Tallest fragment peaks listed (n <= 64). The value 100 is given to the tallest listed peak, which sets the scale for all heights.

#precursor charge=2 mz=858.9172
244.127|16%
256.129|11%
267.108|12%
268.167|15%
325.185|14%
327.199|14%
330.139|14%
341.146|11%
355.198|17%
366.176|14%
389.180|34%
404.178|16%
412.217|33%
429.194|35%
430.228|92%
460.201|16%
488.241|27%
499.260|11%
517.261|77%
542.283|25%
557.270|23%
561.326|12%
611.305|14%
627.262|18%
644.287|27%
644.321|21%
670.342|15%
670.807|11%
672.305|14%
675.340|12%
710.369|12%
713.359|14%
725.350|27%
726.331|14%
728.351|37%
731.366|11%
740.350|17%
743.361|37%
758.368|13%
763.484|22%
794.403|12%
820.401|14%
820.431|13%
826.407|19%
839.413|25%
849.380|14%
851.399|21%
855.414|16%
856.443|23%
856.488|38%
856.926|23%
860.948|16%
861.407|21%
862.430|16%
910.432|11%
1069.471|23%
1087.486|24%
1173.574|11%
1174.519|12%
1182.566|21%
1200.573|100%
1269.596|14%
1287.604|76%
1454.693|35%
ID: DKSEAIDNDVISPAVGS, 90%
Modified residues: none | Molecular formula: C71H117N19O30 | Calculated monoisotopic mass: 1715.8214 Da | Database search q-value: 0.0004 | Measured neutral mass: 1715.820 Da | Residues the ladder does not order: D1-K2, S3-E4, A5-I6, D7-V10, P13-A14, V15-S17
Peak identities:
244.127|16% <b_2>
256.129|11% <int(SPA)>
267.108|12% <unassigned>
268.167|15% <unassigned>
325.185|14% <int(PAVG)>
327.199|14% <unassigned>
330.139|14% <unassigned>
341.146|11% <unassigned>
355.198|17% <int(SPAV)>
366.176|14% <unassigned>
389.180|34% <unassigned>
404.178|16% <unassigned>
412.217|33% <y_5-H2O>
429.194|35% <int(EAID)>
430.228|92% <y_5>
460.201|16% <b_4>
488.241|27% <unassigned>
499.260|11% <unassigned>
517.261|77% <y_6>
542.283|25% <unassigned>
557.270|23% <unassigned>
561.326|12% <unassigned>
611.305|14% <unassigned>
627.262|18% <unassigned>
644.287|27% <unassigned>
644.321|21% <b_6>
670.342|15% <unassigned>
670.807|11% <unassigned>
672.305|14% <unassigned>
675.340|12% <unassigned>
710.369|12% <unassigned>
713.359|14% <unassigned>
725.350|27% <unassigned>
726.331|14% <unassigned>
728.351|37% <b_14++>
731.366|11% <unassigned>
740.350|17% <unassigned>
743.361|37% <unassigned>
758.368|13% <unassigned>
763.484|22% <unassigned>
794.403|12% <unassigned>
820.401|14% <unassigned>
820.431|13% <unassigned>
826.407|19% <unassigned>
839.413|25% <unassigned>
849.380|14% <unassigned>
851.399|21% <unassigned>
855.414|16% <unassigned>
856.443|23% <unassigned>
856.488|38% <unassigned>
856.926|23% <unassigned>
860.948|16% <unassigned>
861.407|21% <unassigned>
862.430|16% <unassigned>
910.432|11% <unassigned>
1069.471|23% <b_10-H2O>
1087.486|24% <b_10>
1173.574|11% <unassigned>
1174.519|12% <unassigned>
1182.566|21% <b_11-H2O>
1200.573|100% <b_11>
1269.596|14% <b_12-H2O>
1287.604|76% <b_12>
1454.693|35% <unassigned>

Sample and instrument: The sample derives from Arabidopsis thaliana. The sample: extract: IgG bead affinity purification, in-gel tryptic digest. The protease here was trypsin. Instrument of acquisition: maXis.